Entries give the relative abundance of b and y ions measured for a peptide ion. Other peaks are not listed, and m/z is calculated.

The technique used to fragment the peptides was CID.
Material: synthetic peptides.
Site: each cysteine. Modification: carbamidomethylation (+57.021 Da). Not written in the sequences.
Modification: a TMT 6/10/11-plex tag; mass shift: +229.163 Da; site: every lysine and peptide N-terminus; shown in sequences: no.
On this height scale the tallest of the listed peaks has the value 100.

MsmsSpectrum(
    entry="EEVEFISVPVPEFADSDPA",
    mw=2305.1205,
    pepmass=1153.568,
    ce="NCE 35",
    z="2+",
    ms2={
    488.255: (4, "b2"),
    575.231: (3, "y6"),
    587.324: (5, "b3"),
    716.366: (12, "b4"),
    722.299: (8, "y7"),
    851.342: (1, "y8"),
    863.435: (26, "b5"),
    948.395: (82, "y9"),
    976.519: (100, "b6"),
    1047.463: (10, "y10"),
    1063.551: (36, "b7"),
    1144.516: (13, "y11"),
    1162.619: (14, "b8"),
    1243.584: (9, "y12"),
    1259.672: (1, "b9"),
    1330.616: (37, "y13"),
    1358.740: (51, "b10"),
    1443.700: (4, "y14"),
    1455.793: (1, "b11"),
    1584.836: (4, "b12"),
    1590.769: (4, "y15"),
    1719.811: (3, "y16"),
    1731.904: (1, "b13"),
    1917.968: (3, "b15")
}
)

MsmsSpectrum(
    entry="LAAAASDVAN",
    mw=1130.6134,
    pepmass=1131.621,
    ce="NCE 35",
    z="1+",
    ms2={
    343.254: (9, "b1"),
    414.291: (18, "b2"),
    485.328: (32, "b3"),
    556.366: (38, "b4"),
    627.403: (37, "b5"),
    714.435: (15, "b6"),
    829.462: (100, "b7"),
    928.530: (53, "b8"),
    999.567: (37, "b9")
}
)

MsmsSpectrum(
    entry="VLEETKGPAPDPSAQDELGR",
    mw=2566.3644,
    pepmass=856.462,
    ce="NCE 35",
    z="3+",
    ms2={
    329.239: (2, "b1"),
    345.224: (2, "y3"),
    442.323: (2, "b2"),
    474.267: (7, "y4"),
    571.365: (4, "b3"),
    579.860: (9, "b6^2"),
    608.371: (8, "b7^2"),
    656.897: (3, "b8^2"),
    676.826: (1, "y13^2"),
    692.416: (21, "b9^2"),
    700.408: (5, "b4"),
    705.336: (1, "y14^2"),
    717.353: (1, "y6"),
    798.456: (100, "b11^2"),
    801.456: (2, "b5"),
    846.982: (2, "b12^2"),
    875.422: (1, "y8"),
    883.965: (2, "y15^2"),
    890.498: (1, "b13^2"),
    926.017: (2, "b14^2"),
    934.489: (5, "y16^2"),
    972.474: (72, "y9"),
    999.010: (2, "y17^2"),
    1047.560: (4, "b16^2"),
    1063.532: (2, "y18^2"),
    1112.081: (4, "b17^2"),
    1120.074: (5, "y19^2"),
    1158.714: (1, "b6"),
    1184.554: (7, "y11"),
    1197.134: (4, "b19^2"),
    1352.644: (1, "y13"),
    1409.666: (2, "y14")
}
)

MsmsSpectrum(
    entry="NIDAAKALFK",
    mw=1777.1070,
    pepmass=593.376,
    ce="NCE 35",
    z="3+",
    ms2={
    188.642: (1, "y1^2"),
    344.213: (6, "b1"),
    376.276: (12, "y1"),
    457.297: (7, "b2"),
    523.344: (19, "y2"),
    532.865: (10, "y5^2"),
    536.332: (18, "b6^2"),
    568.384: (13, "y6^2"),
    571.850: (85, "b7^2"),
    572.324: (100, "b3"),
    603.902: (89, "y7^2"),
    628.392: (19, "b8^2"),
    636.428: (9, "y3"),
    643.361: (3, "b4"),
    661.416: (20, "y8^2"),
    701.927: (11, "b9^2"),
    707.465: (11, "y4"),
    714.398: (4, "b5"),
    717.958: (12, "y9^2")
}
)

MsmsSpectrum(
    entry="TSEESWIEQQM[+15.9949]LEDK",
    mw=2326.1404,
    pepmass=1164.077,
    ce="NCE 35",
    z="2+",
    ms2={
    331.218: (5, "b1"),
    376.276: (100, "y1"),
    418.250: (3, "b2"),
    491.303: (28, "y2"),
    547.292: (29, "b3"),
    568.795: (5, "y7^2"),
    620.345: (21, "y3"),
    633.316: (3, "y8^2"),
    676.335: (60, "b4"),
    733.429: (33, "y4"),
    763.367: (36, "b5"),
    782.898: (5, "y10^2"),
    880.465: (14, "y5"),
    949.446: (59, "b6"),
    955.456: (5, "y13^2"),
    998.972: (3, "y14^2"),
    1008.523: (16, "y6"),
    1062.531: (83, "b7"),
    1136.582: (21, "y7"),
    1191.573: (71, "b8"),
    1265.625: (31, "y8"),
    1319.632: (29, "b9"),
    1378.708: (16, "y9"),
    1447.690: (31, "b10"),
    1564.788: (14, "y10"),
    1594.726: (7, "b11"),
    1651.820: (12, "y11"),
    1707.810: (5, "b12"),
    1780.862: (5, "y12"),
    1836.852: (9, "b13"),
    1951.879: (34, "b14"),
    1996.937: (2, "y14")
}
)